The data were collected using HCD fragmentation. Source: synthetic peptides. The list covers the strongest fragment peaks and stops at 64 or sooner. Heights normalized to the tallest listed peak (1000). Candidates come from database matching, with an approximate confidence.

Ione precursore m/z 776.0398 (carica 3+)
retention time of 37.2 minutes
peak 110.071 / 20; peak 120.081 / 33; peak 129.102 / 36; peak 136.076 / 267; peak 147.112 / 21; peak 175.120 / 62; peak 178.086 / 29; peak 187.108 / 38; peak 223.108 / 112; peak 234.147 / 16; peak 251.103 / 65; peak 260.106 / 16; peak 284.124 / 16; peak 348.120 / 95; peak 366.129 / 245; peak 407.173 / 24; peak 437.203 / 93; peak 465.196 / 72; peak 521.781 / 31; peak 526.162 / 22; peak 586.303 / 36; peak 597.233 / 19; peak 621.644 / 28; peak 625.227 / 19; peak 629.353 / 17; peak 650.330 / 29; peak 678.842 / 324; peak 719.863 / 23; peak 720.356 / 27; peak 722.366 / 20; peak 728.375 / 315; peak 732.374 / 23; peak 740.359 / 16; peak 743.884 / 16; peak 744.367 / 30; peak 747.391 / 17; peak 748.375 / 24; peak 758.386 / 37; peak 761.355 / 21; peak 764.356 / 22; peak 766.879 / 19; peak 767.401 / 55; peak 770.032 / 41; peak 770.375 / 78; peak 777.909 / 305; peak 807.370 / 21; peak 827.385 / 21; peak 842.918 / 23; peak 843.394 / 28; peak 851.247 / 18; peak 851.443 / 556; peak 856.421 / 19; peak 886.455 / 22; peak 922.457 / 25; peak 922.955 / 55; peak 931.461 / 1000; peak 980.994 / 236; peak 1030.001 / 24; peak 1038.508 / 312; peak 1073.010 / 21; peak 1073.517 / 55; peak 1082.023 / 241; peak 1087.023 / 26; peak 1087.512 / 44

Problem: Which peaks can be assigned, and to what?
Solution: 175.12 y1, 629.35 y5, 758.39 y6, 886.46 y7, 521.78 y8++, 586.30 y9++, 650.33 y10++, 678.84 y11++, 728.38 y12++, 777.91 y13++, 851.44 y14++, 931.46 y15++, 980.99 y16++, 1038.51 y17++, 1082.02 y18++, 251.10 b2, 366.13 b3, 465.20 b4, 625.23 b5, 719.86 y12-NH3++, 922.46 y15-H2O++, 922.96 y15-NH3++, 1030.00 y17-NH3++, 1073.01 y18-H2O++, 1073.52 y18-NH3++, 348.12 b3-H2O, 223.11 a2, 437.20 a4, 597.23 a5, 770.03 prec-H2O+++, 260.11 int VC[Carbamidomethyl], 407.17 int VC[Carbamidomethyl]F, 110.07 imm H, 120.08 imm F, 136.08 imm Y

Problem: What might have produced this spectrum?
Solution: YSDVC[Carbamidomethyl]FVVGQERQEVFAHR, 0.99

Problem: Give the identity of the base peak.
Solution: The ion y15++ gives the peak at m/z 931.461; it corresponds to the last 15 residues (CFVVGQERQEVFAHR), charge 2+.

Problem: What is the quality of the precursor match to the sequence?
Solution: The calculated m/z equals 776.0393; accordingly, the error equals +0.7 ppm.